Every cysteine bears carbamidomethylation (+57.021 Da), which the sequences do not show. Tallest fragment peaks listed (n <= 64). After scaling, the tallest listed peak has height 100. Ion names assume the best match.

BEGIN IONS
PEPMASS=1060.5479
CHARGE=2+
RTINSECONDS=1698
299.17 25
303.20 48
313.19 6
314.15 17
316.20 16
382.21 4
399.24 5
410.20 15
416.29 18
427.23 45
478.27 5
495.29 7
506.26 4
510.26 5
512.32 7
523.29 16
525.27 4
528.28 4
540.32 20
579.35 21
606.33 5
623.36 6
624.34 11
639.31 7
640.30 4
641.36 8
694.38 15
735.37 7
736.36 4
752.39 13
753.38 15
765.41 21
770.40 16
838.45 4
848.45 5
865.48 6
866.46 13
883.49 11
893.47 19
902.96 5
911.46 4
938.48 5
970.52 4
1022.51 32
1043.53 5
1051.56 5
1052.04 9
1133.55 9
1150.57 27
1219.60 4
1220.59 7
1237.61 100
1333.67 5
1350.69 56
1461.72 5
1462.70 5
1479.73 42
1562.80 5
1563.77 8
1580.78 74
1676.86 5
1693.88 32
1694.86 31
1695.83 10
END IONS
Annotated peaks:
303.20,y3
416.29,y4
579.35,y5
694.38,y6
765.41,y7
893.47,y8
1022.51,y9
1150.57,y10
1237.61,y11
1350.69,y12
1479.73,y13
1580.78,y14
1693.88,y15
911.46,y16^2+
299.17,b3
427.23,b4
540.32,b5
641.36,b6
770.40,b7
883.49,b8
970.52,b9
1133.55,y10-NH3
1219.60,y11-H2O
1333.67,y12-NH3
1461.72,y13-H2O
1462.70,y13-NH3
902.96,y16-NH3^2+
938.48,y17-NH3^2+
410.20,b4-NH3
523.29,b5-NH3
624.34,b6-NH3
752.39,b7-H2O
753.38,b7-NH3
865.48,b8-H2O
866.46,b8-NH3
399.24,a4
1052.04,parent-NH3^2+
313.19,internal AQL
314.15,internal NAQ
Peptide call: LNAQLTELSQEQADYIGVK
Match confidence: near certain
Modified residues: none | Calculated monoisotopic mass: 2119.0797 Da | Mass error: +0.7 ppm | Backbone bonds with an ion: 14 of 18 | Protein: Adenosylhomocysteinase (ahcY, Q1CY84) | Precursor neutral mass: 2119.081 Da

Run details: Source species: Myxococcus xanthus DK 1622. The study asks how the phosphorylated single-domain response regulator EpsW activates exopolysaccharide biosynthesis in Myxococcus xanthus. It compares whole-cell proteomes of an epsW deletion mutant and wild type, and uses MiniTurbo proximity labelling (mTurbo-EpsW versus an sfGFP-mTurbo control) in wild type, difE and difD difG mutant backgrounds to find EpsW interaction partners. Digestion enzyme: trypsin. Precursors were fragmented using HCD; instrument: Orbitrap Exploris 480.